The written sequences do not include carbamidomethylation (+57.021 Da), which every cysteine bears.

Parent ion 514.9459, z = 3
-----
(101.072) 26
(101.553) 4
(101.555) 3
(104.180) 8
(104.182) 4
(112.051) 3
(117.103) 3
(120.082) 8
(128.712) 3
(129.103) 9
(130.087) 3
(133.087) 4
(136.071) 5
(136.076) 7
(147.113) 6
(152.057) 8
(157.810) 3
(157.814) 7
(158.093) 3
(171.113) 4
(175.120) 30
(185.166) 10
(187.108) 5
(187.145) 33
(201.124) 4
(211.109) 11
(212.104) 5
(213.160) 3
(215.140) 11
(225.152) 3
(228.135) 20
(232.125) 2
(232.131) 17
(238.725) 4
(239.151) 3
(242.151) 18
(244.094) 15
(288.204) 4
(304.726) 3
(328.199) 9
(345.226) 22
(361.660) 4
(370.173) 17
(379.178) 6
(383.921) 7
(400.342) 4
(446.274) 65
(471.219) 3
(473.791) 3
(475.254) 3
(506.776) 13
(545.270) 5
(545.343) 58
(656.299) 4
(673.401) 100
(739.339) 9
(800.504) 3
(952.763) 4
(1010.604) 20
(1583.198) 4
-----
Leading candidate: VQDQGQTLQVTGLR
P(correct): 0.99
Alternative assignments: n/a
Chemical formula: C64H111N21O23; Cleavages seen: 9 of 13; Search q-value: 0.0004; Species: Mus musculus; Neutral mass: 1541.816 Da; Residues whose order the peaks leave open: V1-Q2, D3-Q4, G5-Q6, T7-L8
Peaks accounted for:
| m/z | ion |
|---|---|
| 673.401 | y6 |
| 446.274 | y4 |
| 545.343 | y5 |
| 187.145 | TL-CO internal |
| 175.120 | y1 |
| 101.072 | Imm-Q |
| 345.226 | y3 |
| 228.135 | b2 |
| 242.151 | LQ internal |
| 244.094 | QD internal |
| 215.140 | TL internal |
| 211.109 | b2-NH3 |
| 739.339 | b7-H2O |
| 328.199 | y3-NH3 |
| 288.204 | y2 |
| 656.299 | b6 |
| 201.124 | VT internal |
| 171.113 | GL internal |
| 158.093 | y1-NH3 |
| 471.219 | b4 |

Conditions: The origin of the sample is Mus musculus. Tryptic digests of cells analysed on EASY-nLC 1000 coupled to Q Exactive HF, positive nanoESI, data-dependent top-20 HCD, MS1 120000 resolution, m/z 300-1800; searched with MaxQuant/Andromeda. Proteins were proteolysed with trypsin. Tandem mass spectra were obtained on Q Exactive HF. Charge deconvolution was applied to those fragments whose charge was readable.